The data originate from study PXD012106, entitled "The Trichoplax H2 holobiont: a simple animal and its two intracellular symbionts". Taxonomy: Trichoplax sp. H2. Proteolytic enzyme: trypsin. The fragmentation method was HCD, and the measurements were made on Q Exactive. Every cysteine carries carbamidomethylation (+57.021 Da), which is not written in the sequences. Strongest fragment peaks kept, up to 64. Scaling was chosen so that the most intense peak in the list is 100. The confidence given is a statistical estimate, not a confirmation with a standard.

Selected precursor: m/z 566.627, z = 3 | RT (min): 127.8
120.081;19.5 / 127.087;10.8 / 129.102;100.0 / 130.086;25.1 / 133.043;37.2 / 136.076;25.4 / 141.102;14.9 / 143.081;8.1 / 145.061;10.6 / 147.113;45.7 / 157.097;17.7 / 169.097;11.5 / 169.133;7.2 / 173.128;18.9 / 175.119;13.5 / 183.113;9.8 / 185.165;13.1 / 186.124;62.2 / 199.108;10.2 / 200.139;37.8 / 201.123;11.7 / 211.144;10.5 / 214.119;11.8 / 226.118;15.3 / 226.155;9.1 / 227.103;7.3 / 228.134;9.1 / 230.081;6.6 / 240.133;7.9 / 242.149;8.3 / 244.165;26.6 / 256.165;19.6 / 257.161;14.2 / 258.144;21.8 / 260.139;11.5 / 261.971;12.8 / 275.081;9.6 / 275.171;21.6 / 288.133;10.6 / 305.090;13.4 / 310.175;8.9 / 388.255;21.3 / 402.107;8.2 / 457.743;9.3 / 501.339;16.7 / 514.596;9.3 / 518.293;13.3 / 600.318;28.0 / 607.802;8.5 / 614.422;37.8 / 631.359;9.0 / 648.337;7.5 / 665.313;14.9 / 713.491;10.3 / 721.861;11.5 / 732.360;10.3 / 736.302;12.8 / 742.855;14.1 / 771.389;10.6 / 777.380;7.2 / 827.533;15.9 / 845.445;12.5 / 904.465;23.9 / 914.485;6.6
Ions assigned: 147.113 y_1, 244.165 y_2, 600.318 y_5, 607.802 y_10^2, 665.313 y_11^2, 721.861 y_12^2, 771.389 y_13^2, 514.596 y_13^3, 157.097 b_2, 256.165 b_3, 130.086 y_1-NH3, 226.155 y_2-H2O, 129.102 a_2, 120.081 immonium F
Peptide matches: {"GVVIDKDFSHPQMPK": "99%"}
PTMs: none | Formula: C76H120N20O22S | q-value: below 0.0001 | Protein: T-complex protein 1 subunit epsilon (TRIADDRAFT_37252, B3RQ14) | Location: 228-242 | Precursor neutral mass: 1696.859 Da | Stretches of unproven order: G1-V2, K6-H10, P11-M13